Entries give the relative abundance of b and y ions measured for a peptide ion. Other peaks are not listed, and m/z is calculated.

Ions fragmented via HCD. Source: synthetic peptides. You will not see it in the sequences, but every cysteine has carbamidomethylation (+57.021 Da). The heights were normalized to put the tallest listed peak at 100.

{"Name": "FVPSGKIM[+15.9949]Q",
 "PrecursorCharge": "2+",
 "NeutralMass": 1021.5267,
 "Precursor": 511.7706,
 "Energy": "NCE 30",
 "mz": [147.076,247.144,294.112,388.702,407.196,592.312,679.344,776.397,876.465],
 "height": [12,9,2,100,1,7,15,36,2],
 "ion": ["y1","b2","y2","y7++","y3","y5","y6","y7","b8"]}

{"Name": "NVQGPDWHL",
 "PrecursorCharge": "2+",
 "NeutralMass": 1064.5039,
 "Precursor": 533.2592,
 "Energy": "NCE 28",
 "mz": [132.102,214.119,269.161,334.164,342.177,399.199,426.704,455.240,476.238,570.267,667.320,724.341,852.400],
 "height": [6,52,31,9,18,4,12,27,8,5,27,100,35],
 "ion": ["y1","b2","y2","y5++","b3","b4","y7++","y3","y8++","y4","y5","y6","y7"]}

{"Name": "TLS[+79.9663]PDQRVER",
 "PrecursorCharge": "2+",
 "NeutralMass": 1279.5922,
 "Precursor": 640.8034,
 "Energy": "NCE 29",
 "mz": [175.119,215.139,304.162,344.198,382.137,403.230,450.238,533.737,559.331,590.280,594.217,687.390,899.469,1106.488],
 "height": [18,2,2,32,2,2,100,12,2,2,3,11,6,2],
 "ion": ["y1","b2","y2","y5++","b3","y3","y7++","y8++","y4","y9++","b5","y5","y7","b9"]}

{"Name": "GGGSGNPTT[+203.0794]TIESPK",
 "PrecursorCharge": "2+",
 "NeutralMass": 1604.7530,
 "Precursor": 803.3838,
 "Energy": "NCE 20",
 "mz": [244.166,259.104,316.125,331.198,430.168,460.240,573.324,588.803,628.269,645.825,674.372,746.362,978.499,1176.599,1275.570,1290.642,1347.664],
 "height": [27,18,14,39,73,19,11,3,3,4,25,9,4,100,4,9,8],
 "ion": ["y2","b4","b5","y3","b6","y4","y5","y9++","b8","y10++","y6","y13++","y7","y9","b12","y10","y11"]}

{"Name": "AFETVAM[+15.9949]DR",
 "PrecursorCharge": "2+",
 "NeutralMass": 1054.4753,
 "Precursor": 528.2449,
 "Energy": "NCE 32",
 "mz": [175.119,219.113,254.613,290.146,304.147,348.155,354.671,437.181,449.203,492.726,508.218,607.287,708.334,837.377],
 "height": [23,85,1,10,6,13,1,19,8,1,100,50,87,77],
 "ion": ["y1","b2","y4++","y2","y5++","b3","y6++","y3","b4","y8++","y4","y5","y6","y7"]}

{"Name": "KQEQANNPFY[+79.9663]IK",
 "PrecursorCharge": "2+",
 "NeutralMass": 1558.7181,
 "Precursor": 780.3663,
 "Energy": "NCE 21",
 "mz": [147.113,257.161,260.197,386.203,503.227,514.262,585.299,650.772,699.342,707.314,716.319,747.348,813.385,861.391,975.434,1046.471,1057.506,1300.536,1303.572,1413.620],
 "height": [47,10,50,23,33,21,23,53,12,46,100,65,56,29,12,33,13,55,24,36],
 "ion": ["y1","b2","y2","b3","y3","b4","b5","b10++","b6","b11++","y11++","y5","b7","y6","y7","y8","b9","b10","y10","b11"]}